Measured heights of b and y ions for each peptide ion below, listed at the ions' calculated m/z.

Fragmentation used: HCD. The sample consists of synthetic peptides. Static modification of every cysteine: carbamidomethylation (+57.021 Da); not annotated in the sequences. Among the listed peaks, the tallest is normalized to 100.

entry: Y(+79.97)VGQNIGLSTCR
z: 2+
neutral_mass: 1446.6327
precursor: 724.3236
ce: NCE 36
mz_array: [175.119,335.150,343.105,400.127,436.197,523.229,636.313,642.228,693.335,806.419,920.462,1048.520,1105.542]
intensity_array: [9,5,18,3,8,31,11,3,100,26,41,4,41]
label: ["y1","y2","b2","b3","y3","y4","y5","b5","y6","y7","y8","y9","y10"]

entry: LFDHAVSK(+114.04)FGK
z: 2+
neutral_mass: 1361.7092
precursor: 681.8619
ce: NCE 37
mz_array: [147.113,204.134,261.160,351.203,376.187,494.272,513.246,551.786,584.283,593.341,625.320,680.373,683.351,770.383,779.441,850.478,1102.564]
intensity_array: [52,91,100,63,12,51,38,25,59,20,19,76,35,17,72,72,15]
label: ["y1","y2","b2","y3","b3","y8^2","b4","y9^2","b5","y4","y10^2","y5","b6","b7","y6","y7","y9"]

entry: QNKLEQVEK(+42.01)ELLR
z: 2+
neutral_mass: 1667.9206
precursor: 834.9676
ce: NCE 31
mz_array: [175.119,243.109,288.203,401.287,530.330,613.330,700.435,713.917,829.478,928.546,1056.605,1185.647,1298.731,1426.826]
intensity_array: [13,8,8,9,20,7,23,32,45,49,77,100,81,10]
label: ["y1","b2","y2","y3","y4","b5","y5","y11^2","y6","y7","y8","y9","y10","y11"]

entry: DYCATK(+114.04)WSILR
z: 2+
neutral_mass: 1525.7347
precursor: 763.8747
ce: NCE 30
mz_array: [175.119,279.098,288.203,401.287,439.128,458.772,488.319,509.296,510.165,544.814,611.213,624.830,674.398,706.361,853.351,916.536,1017.584,1039.430,1088.621,1126.462,1248.652]
intensity_array: [28,27,30,16,45,2,61,10,10,3,9,56,94,14,8,57,100,6,95,3,37]
label: ["y1","b2","y2","y3","b3","y6^2","y4","y7^2","b4","y8^2","b5","y9^2","y5","y10^2","b6","y6","y7","b7","y8","b8","y9"]

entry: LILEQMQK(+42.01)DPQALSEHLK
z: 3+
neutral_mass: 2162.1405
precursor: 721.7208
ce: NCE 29
mz_array: [147.113,227.175,260.197,340.259,397.256,469.302,511.785,513.786,526.298,569.299,597.361,613.330,654.351,718.381,726.414,728.401,783.901,797.452,847.930,856.460,912.451,925.510,952.483,968.993,1022.563,1026.565,1137.590,1141.592,1307.695,1435.754]
intensity_array: [12,81,8,11,12,9,65,3,8,3,4,42,12,4,32,4,17,52,12,4,17,9,4,37,100,4,27,14,12,3]
label: ["y1","b2","y2","b3","y3","b4","y9^2","b8^2","y4","y10^2","b5","y5","y11^2","y12^2","y6","b6","y13^2","y7","y14^2","b7","y15^2","y8","b16^2","y16^2","y9","b8","y10","b9","y11","y12"]

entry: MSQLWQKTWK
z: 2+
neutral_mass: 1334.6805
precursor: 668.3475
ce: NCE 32
mz_array: [147.113,219.080,333.192,347.138,434.240,438.740,460.222,495.282,559.311,562.335,602.827,690.393,774.360,876.473,989.557,1003.503,1117.615,1189.582,1204.647]
intensity_array: [67,11,33,53,34,6,21,9,12,33,51,30,8,100,62,11,18,6,21]
label: ["y1","b2","y2","b3","y3","y6^2","b4","y7^2","y8^2","y4","y9^2","y5","b6","y6","y7","b8","y8","b9","y9"]

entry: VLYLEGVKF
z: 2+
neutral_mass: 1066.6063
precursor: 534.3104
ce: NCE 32
mz_array: [166.086,213.160,294.181,376.223,393.250,428.234,450.271,579.314,675.371,692.398,855.461,968.545]
intensity_array: [6,50,43,11,4,2,20,29,5,31,100,22]
label: ["y1","b2","y2","b3","y3","y7^2","y4","y5","b6","y6","y7","y8"]

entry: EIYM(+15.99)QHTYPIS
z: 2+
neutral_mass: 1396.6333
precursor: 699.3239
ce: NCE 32
mz_array: [106.050,110.071,219.134,243.134,316.187,406.197,460.203,479.250,541.734,717.357,818.350,919.398,992.451,1082.461,1155.514]
intensity_array: [11,7,12,34,100,6,11,5,7,10,15,39,6,58,17]
label: ["y1","H immonium","y2","b2","y3","b3","b7^2","y4","b8^2","y6","b6","b7","y8","b8","y9"]

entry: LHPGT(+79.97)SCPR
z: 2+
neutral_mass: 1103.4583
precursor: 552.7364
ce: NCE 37
mz_array: [175.119,251.150,272.172,427.665,496.194,519.234,854.323]
intensity_array: [4,100,9,9,4,18,25]
label: ["y1","b2","y2","y7^2","y8^2","y4","y7"]

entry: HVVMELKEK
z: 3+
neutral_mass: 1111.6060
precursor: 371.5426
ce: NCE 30
mz_array: [147.113,237.135,259.171,276.155,336.203,404.250,438.747,467.243,517.334,596.286,646.377,709.370,777.417,876.486]
intensity_array: [13,61,20,28,100,36,3,33,23,27,19,6,17,3]
label: ["y1","b2","y4^2","y2","b3","y3","y7^2","b4","y4","b5","y5","b6","y6","y7"]

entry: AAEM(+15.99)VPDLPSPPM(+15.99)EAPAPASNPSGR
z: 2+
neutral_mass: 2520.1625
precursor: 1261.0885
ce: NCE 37
mz_array: [143.081,175.119,232.140,272.124,319.172,416.225,419.159,518.228,530.268,615.281,617.300,688.337,699.328,747.854,785.390,839.896,843.392,856.427,896.438,953.480,1024.517,1153.560,1300.595,1397.648,1494.701,1678.785,1791.869]
intensity_array: [18,9,7,54,2,55,72,19,15,4,17,4,6,47,72,2,8,7,2,100,40,9,2,5,13,11,2]
label: ["b2","y1","y2","b3","y3","y4","b4","b5","y5","b6","y6","y7","y14^2","y15^2","y8","y17^2","b8","y9","y18^2","y10","y11","y12","y13","y14","y15","y17","y18"]

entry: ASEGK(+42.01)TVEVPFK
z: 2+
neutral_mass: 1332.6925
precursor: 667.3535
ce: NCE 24
mz_array: [147.113,159.076,288.119,294.181,391.234,490.302,495.287,515.246,523.798,588.319,616.294,619.345,631.835,715.362,718.413,819.461,844.405,943.473,989.567,1046.588,1175.631,1187.594]
intensity_array: [9,4,2,5,100,14,2,9,2,5,3,14,6,4,13,32,9,21,10,16,4,2]
label: ["y1","b2","b3","y2","y3","y4","y8^2","b5","y9^2","y10^2","b6","y5","y11^2","b7","y6","y7","b8","b9","y8","y9","y10","b11"]

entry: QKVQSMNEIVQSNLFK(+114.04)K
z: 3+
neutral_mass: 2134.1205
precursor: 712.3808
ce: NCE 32
mz_array: [147.113,257.161,356.229,389.251,473.227,484.288,529.769,536.319,649.403,763.446,800.412,816.403,850.478,945.446,978.537,1058.530,1077.605,1157.598]
intensity_array: [14,5,16,90,36,9,6,68,32,33,6,9,100,63,59,30,50,12]
label: ["y1","b2","b3","y2","b8^2","b4","b9^2","y3","y4","y5","b14^2","b7","y6","b8","y7","b9","y8","b10"]

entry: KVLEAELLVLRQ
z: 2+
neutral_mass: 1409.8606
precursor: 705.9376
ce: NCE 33
mz_array: [147.076,228.171,303.178,341.255,416.262,470.297,515.330,541.334,628.414,632.903,670.377,741.498,783.461,870.541,896.545,941.578,995.614,1070.620,1183.704,1282.773]
intensity_array: [25,28,12,19,23,11,28,9,32,16,9,37,7,35,5,63,4,51,100,26]
label: ["y1","b2","y2","b3","y3","b4","y4","b5","y5","b11^2","b6","y6","b7","y7","b8","y8","b9","y9","y10","y11"]